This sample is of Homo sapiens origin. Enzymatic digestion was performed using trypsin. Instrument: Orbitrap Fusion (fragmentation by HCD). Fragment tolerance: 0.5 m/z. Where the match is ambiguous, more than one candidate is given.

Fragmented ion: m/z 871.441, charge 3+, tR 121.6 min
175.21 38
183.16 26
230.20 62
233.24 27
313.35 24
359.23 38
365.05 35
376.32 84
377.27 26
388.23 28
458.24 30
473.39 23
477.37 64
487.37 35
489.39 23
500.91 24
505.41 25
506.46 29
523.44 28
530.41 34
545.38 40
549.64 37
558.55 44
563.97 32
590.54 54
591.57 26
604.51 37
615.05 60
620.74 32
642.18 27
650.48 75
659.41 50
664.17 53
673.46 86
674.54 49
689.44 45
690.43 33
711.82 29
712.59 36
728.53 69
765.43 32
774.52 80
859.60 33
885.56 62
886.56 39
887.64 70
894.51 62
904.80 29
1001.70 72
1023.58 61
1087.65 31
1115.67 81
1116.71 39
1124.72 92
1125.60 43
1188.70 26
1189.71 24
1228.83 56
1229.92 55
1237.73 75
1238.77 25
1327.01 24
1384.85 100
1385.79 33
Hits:
* (tmt)-SVNES(fo)LNNLFITEEDYQALR | very likely, 90%
Modified residues: a TMT 6/10/11-plex tag on the N-terminus and formylation on S5 | Elemental formula: C111[13C]4H179N28[15N]O40 | Calculated mass: 2611.2969 Da | Intensity explained: 42% | Bonds covered: 16 of 19 | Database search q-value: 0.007 | Protein: Clathrin heavy chain 1 (CLTC, Q00610) | Taxon: Homo sapiens | Stretches of unproven order: S1-N3, A18-L19
What each peak is:
y1: 175.21
y3: 359.23
y4: 487.37
b3: 530.41
y5: 650.48
b4: 659.41
y6: 765.43
b5: 774.52
b6: 887.64
y7: 894.51
b7: 1001.70
y8: 1023.58
b8: 1115.67
b8 isotope: 1116.71
y9: 1124.72
y9 isotope: 1125.60
b9: 1228.83
y10: 1237.73
y10 isotope: 1238.77
y11: 1384.85
y11 isotope: 1385.79